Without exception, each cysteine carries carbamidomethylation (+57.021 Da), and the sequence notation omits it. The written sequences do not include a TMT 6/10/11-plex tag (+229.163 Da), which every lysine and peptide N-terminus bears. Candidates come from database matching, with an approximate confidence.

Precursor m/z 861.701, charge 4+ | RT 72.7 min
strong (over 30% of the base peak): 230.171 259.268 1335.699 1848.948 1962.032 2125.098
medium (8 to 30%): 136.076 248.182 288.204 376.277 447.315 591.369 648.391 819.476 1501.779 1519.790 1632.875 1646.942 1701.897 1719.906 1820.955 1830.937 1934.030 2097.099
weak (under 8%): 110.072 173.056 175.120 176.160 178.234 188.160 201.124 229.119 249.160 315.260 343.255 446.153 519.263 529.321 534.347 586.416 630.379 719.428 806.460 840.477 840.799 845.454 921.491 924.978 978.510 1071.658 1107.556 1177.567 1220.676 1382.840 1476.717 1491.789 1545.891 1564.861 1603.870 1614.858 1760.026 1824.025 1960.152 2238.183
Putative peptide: LADCSSKDPSISELYIVEGDSAGGSAK
Confidence: very strong, 99%
PTMs: only the fixed ones; Molecular formula: C139[13C]12H246N33[15N]3O52S; Intensity explained: 72%; Bond coverage: 21 of 26; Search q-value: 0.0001; Protein: DNA gyrase subunit B (gyrB, P05652); Location: 411-437; Species: Bacillus subtilis; Precursor neutral mass: 3442.775 Da; Residues whose order the peaks leave open: A2-D3, C4-K7, P9-S10
Explained peaks: 136.076 (imm(Y)); 173.056 (int. GD); 201.124 (int. SI); 229.119 (int. VE); 230.171 (whole tag); 315.260 (a1); 343.255 (b1); 376.277 (y1); 447.315 (y2); 529.321 (b3); 534.347 (y3); 591.369 (y4); 630.379 (y5-H2O); 648.391 (y5); 719.428 (y6); 806.460 (y7); 921.491 (y8); 924.978 (b13^2); 978.510 (y9); 1107.556 (y10); 1220.676 (b7); 1335.699 (b8); 1491.789 (a10); 1501.779 (b10-H2O); 1519.790 (b10); 1614.858 (b11-H2O); 1632.875 (b11); 1701.897 (b12-H2O); 1719.906 (b12); 1820.955 (a13); 1830.937 (b13-H2O); 1848.948 (b13); 1934.030 (a14); 1962.032 (b14); 2097.099 (a15); 2125.098 (b15); 2238.183 (b16)

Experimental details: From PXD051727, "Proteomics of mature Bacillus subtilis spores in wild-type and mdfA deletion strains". Organism(s): Bacillus subtilis PY79. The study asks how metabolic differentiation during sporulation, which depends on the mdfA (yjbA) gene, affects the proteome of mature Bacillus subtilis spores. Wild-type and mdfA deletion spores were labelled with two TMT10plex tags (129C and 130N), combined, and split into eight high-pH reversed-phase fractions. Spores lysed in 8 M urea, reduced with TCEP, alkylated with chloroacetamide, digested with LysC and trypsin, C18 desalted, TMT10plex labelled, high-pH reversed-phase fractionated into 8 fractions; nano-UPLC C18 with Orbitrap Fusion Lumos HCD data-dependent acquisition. Conditions of this sample: strain: PY79; material: mature spores; extract: high pH reversed-phase peptide fraction; fraction: 4. The proteins were cleaved with trypsin.